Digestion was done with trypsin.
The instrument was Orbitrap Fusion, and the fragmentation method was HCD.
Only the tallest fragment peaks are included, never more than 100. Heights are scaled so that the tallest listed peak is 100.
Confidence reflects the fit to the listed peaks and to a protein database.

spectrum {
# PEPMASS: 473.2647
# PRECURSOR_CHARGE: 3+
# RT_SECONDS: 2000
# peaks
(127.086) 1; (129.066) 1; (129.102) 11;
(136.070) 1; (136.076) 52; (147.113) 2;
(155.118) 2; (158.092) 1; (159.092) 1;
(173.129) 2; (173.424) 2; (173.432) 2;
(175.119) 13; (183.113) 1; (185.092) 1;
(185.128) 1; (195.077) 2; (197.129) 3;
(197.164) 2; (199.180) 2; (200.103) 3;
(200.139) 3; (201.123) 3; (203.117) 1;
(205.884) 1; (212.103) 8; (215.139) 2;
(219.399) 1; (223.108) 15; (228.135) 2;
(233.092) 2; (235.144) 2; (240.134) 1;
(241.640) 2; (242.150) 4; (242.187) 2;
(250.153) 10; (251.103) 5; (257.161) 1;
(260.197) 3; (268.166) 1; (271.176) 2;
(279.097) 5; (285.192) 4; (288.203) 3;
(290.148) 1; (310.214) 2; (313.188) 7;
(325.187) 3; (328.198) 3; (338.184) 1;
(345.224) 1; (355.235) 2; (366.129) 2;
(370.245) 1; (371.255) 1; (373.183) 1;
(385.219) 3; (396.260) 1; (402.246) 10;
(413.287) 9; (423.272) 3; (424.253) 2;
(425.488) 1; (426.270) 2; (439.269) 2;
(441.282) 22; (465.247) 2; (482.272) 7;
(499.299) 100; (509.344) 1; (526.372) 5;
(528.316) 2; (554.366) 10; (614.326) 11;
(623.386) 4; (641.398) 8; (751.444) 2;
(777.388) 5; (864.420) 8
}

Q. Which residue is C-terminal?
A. It is arginine (R).

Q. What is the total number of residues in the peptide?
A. Its length is 13 residues.

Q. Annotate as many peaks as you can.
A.
* 175.119 = y1
* 288.203 = y2
* 402.246 = y3
* 499.299 = y4
* 250.153 = y4++
* 614.326 = y5
* 777.388 = y6
* 864.420 = y7
* 200.139 = b2
* 257.161 = b3
* 328.198 = b4
* 441.282 = b5
* 554.366 = b6
* 641.398 = b7
* 158.092 = y1-NH3
* 271.176 = y2-NH3
* 385.219 = y3-NH3
* 482.272 = y4-NH3
* 241.640 = y4-NH3++
* 183.113 = b2-NH3
* 240.134 = b3-NH3
* 423.272 = b5-H2O
* 424.253 = b5-NH3
* 623.386 = b7-H2O
* 413.287 = a5
* 526.372 = a6
* 129.066 = AG internal
* 173.129 = LS-CO internal
* 185.128 = AL internal
* 200.103 = AGA internal
* 201.123 = LS internal
* 212.103 = PN internal
* 223.108 = SY-CO internal
* 228.135 = NL internal
* 233.092 = SY-H2O internal
* 242.150 = GAL internal
* 251.103 = SY internal
* 279.097 = YD internal
* 313.188 = AGAL internal
* 325.187 = PNL internal
* 355.235 = GALL internal
* 366.129 = SYD internal
* 136.076 = Imm-Y

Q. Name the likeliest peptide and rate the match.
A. KAGALLSYDPNLR
Confidence in the match: secure, 99%

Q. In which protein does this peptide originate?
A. fructokinase (Q42645, Beta vulgaris), residues 166 to 178.

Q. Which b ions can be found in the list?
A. b2, b3, b4, b5, b6 and b7.

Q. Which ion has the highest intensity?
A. Peak at m/z 499.299, assigned y4: the last 4 residues (PNLR), charge 1+.

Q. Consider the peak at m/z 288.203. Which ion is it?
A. m/z 288.203 = y2; the last 2 residues (LR), charge 1+.